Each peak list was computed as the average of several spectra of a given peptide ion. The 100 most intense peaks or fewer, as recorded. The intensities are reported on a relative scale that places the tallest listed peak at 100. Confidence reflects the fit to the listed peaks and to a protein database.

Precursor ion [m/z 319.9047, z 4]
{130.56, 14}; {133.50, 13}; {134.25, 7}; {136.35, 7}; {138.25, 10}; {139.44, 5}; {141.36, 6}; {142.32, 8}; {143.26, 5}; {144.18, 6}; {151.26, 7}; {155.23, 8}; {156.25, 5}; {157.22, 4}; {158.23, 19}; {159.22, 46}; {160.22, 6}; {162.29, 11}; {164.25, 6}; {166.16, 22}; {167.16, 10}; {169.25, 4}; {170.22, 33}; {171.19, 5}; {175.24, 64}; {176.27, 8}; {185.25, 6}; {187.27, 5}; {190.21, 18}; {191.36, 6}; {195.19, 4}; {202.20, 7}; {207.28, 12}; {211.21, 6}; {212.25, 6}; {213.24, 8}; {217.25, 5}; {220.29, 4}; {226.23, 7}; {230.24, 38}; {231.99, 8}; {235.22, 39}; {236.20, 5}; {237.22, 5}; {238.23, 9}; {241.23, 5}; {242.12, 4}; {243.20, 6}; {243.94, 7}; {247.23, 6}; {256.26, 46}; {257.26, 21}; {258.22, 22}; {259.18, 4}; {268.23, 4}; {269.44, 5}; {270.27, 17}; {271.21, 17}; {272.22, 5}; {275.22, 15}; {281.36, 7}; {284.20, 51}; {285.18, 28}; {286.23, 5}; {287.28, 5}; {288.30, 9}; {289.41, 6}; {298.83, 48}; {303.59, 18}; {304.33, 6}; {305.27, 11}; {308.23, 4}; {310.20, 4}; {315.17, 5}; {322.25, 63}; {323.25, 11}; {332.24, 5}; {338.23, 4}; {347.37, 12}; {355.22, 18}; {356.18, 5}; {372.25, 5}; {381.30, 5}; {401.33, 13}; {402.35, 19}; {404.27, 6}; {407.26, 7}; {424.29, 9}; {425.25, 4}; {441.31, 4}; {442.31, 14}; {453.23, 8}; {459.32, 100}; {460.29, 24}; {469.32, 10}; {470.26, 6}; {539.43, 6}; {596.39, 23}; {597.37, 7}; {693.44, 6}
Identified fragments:
ion	m/z
W immonium	159.22
y1	175.24
y3(2+)	230.24
b4(2+)	235.22
a2	256.26
b2	284.20
y4(2+)	298.83
y2-17	305.27
y2	322.25
y5(2+)	347.37
b3	355.22
b3 M+1	356.18
y3-17	442.31
y3	459.32
y3 M+1	460.29
b4	469.32
y4	596.39
y4 M+1	597.37
y5	693.44
Leading candidate: PWANDPHHFR (confident)
Elemental formula: C59H77N19O14
Theoretical neutral mass: 1275.5897 Da
Bonds covered: 8 of 9
Residues whose order the peaks leave open: P1-W2

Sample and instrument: Sample source (organism): Zea mays. MS/MS fragmentation: HCD. MS2 resolution: low (0.5 m/z tolerance).